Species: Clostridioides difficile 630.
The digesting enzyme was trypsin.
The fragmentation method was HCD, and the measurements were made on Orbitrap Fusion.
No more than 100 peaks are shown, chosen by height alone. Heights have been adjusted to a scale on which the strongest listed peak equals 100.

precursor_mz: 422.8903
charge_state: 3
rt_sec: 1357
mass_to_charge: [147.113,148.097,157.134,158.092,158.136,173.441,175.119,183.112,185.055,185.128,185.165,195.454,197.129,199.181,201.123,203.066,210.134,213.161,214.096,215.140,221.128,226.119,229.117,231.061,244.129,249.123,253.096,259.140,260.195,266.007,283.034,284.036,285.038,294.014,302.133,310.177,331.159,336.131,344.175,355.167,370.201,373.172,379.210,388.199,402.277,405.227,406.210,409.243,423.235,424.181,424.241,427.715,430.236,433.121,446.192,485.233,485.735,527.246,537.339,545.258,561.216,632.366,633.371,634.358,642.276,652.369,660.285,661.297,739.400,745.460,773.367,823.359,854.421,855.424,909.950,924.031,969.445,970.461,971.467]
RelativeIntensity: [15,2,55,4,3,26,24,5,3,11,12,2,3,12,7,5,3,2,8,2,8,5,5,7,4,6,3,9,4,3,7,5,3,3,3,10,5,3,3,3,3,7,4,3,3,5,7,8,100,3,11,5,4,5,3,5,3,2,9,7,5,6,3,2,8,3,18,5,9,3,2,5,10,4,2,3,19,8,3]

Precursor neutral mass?
1265.649 Da, where the mass equals 3 times (m/z − 1.00728).

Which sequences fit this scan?
ALIDDSDKVYK
Chance of being right: 0.99

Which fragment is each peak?
147.113 (y_1); 310.177 (y_2); 409.243 (y_3); 537.339 (y_4); 652.369 (y_5); 739.400 (y_6); 370.201 (y_6^2); 854.421 (y_7); 427.715 (y_7^2); 969.445 (y_8); 485.233 (y_8^2); 185.128 (b_2); 634.358 (y_5-H2O); 157.134 (a_2); 331.159 (int(SDK)); 433.121 (int(DDSD)); 158.136 (a_2 isotope); 485.735 (y_8^2 isotope); 855.424 (y_7 isotope)